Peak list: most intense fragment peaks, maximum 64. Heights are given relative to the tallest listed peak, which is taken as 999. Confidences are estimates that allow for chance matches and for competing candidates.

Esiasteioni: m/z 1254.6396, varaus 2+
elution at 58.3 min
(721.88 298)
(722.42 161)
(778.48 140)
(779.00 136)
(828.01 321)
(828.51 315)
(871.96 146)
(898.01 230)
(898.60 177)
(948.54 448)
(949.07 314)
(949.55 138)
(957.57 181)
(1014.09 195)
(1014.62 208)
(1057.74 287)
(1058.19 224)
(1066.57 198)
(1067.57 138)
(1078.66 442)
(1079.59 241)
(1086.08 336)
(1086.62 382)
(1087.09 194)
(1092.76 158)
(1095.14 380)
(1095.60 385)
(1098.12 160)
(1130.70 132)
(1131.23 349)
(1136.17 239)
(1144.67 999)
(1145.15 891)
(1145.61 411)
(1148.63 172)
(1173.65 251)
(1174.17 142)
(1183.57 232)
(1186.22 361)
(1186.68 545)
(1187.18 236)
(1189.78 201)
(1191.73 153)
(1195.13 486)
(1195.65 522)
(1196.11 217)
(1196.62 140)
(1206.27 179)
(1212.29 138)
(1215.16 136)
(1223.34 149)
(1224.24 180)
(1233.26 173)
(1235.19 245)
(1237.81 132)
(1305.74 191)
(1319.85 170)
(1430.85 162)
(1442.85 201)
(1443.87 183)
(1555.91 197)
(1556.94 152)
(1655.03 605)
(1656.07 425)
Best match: [TMT6plex]-LTTPTYGDLNHLVSATMSGVTT
Probability correct: 99%
Other possibilities: -
Mods: a TMT 6/10/11-plex tag on the N-terminus; Elemental formula: C106[13C]4H179N26[15N]O37S; Monoisotopic mass: 2507.2780 Da; Mass error: -5.3 ppm; Share of listed intensity explained: 33%; Bond coverage: 9 of 21; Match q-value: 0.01; Neutral mass: 2507.265 Da; Termini: one end was not made by the enzyme; Order taken from the database: L1-D8, S14-G19
Assignments:
1144.67: b20^2+
1655.03: b13
1195.13: b21^2+
1078.66: b8
1656.07: b13 13C
1095.14: b19^2+
828.01: b13^2+
1173.65: b9-18
1079.59: b8 13C
1442.85: b11
1066.57: y11
1555.91: b12
1305.74: b10
1443.87: b11 13C
1430.85: y14
1191.73: b9
1556.94: b12 13C
1067.57: y11 13C

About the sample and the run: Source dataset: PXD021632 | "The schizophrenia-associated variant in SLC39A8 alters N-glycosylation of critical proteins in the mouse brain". Species of origin: Mus musculus. The study asks whether the schizophrenia-associated A391T variant of the manganese transporter SLC39A8 changes protein N-glycosylation in the brain, using homozygous knock-in mice compared with wild type. Cortex N-glycopeptides from several mice were enriched, TMT-labelled, pooled and fractionated by high-pH reversed phase. These runs are fractions of one multiplexed pool. For digestion, trypsin was used. The fragmentation method was CID, and the measurements were made on Orbitrap Fusion Lumos. Fragment m/z values are accurate only to about 0.5.